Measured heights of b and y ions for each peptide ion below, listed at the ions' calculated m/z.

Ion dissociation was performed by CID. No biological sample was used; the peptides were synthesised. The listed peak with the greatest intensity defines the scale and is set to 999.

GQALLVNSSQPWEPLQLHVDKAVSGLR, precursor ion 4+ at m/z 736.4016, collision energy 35
MZ = 257.124; h = 50; assignment = b3
MZ = 370.208; h = 60; assignment = b4
MZ = 398.903; h = 20; assignment = y11^3+
MZ = 483.293; h = 130; assignment = b5
MZ = 511.635; h = 80; assignment = y14^3+
MZ = 541.309; h = 20; assignment = y10^2+
MZ = 554.649; h = 30; assignment = y15^3+
MZ = 582.361; h = 140; assignment = b6
MZ = 597.851; h = 10; assignment = y11^2+
MZ = 649.027; h = 300; assignment = y17^3+
MZ = 661.881; h = 20; assignment = y12^2+
MZ = 691.713; h = 90; assignment = y18^3+
MZ = 696.404; h = 40; assignment = b7
MZ = 718.423; h = 50; assignment = y13^2+
MZ = 720.724; h = 110; assignment = y19^3+
MZ = 749.734; h = 30; assignment = y20^3+
MZ = 766.949; h = 470; assignment = y14^2+
MZ = 783.436; h = 30; assignment = b8
MZ = 787.749; h = 420; assignment = y21^3+
MZ = 820.771; h = 649; assignment = y22^3+
MZ = 831.470; h = 150; assignment = y15^2+
MZ = 837.783; h = 20; assignment = b23^3+
MZ = 858.466; h = 480; assignment = y23^3+
MZ = 870.468; h = 20; assignment = b9
MZ = 885.801; h = 10; assignment = b25^3+
MZ = 896.161; h = 480; assignment = y24^3+
MZ = 919.840; h = 450; assignment = y25^3+
MZ = 924.510; h = 80; assignment = y16^2+
MZ = 962.526; h = 10; assignment = y26^3+
MZ = 973.036; h = 999; assignment = y17^2+
MZ = 998.527; h = 110; assignment = b10
MZ = 1000.023; h = 30; assignment = b18^2+
MZ = 1037.066; h = 40; assignment = y18^2+
MZ = 1080.582; h = 20; assignment = y19^2+
MZ = 1081.611; h = 20; assignment = y10
MZ = 1124.098; h = 30; assignment = y20^2+
MZ = 1181.119; h = 20; assignment = y21^2+

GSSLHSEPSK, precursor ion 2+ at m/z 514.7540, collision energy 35
MZ = 147.113; h = 20; assignment = y1
MZ = 234.145; h = 82; assignment = y2
MZ = 331.198; h = 999; assignment = y3
MZ = 342.669; h = 122; assignment = y6^2+
MZ = 345.177; h = 61; assignment = b4
MZ = 399.211; h = 102; assignment = y7^2+
MZ = 442.727; h = 306; assignment = y8^2+
MZ = 460.240; h = 347; assignment = y4
MZ = 482.236; h = 285; assignment = b5
MZ = 486.243; h = 530; assignment = y9^2+
MZ = 547.272; h = 530; assignment = y5
MZ = 569.268; h = 265; assignment = b6
MZ = 684.331; h = 612; assignment = y6
MZ = 698.310; h = 836; assignment = b7
MZ = 795.363; h = 82; assignment = b8
MZ = 797.415; h = 163; assignment = y7
MZ = 882.395; h = 102; assignment = b9
MZ = 884.447; h = 41; assignment = y8

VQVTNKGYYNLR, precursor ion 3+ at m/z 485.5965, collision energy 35
MZ = 228.134; h = 110; assignment = b2
MZ = 327.203; h = 30; assignment = b3
MZ = 514.270; h = 20; assignment = y8^2+
MZ = 565.309; h = 210; assignment = y4
MZ = 614.328; h = 999; assignment = y10^2+
MZ = 670.388; h = 40; assignment = b6
MZ = 678.357; h = 60; assignment = y11^2+
MZ = 785.394; h = 10; assignment = y6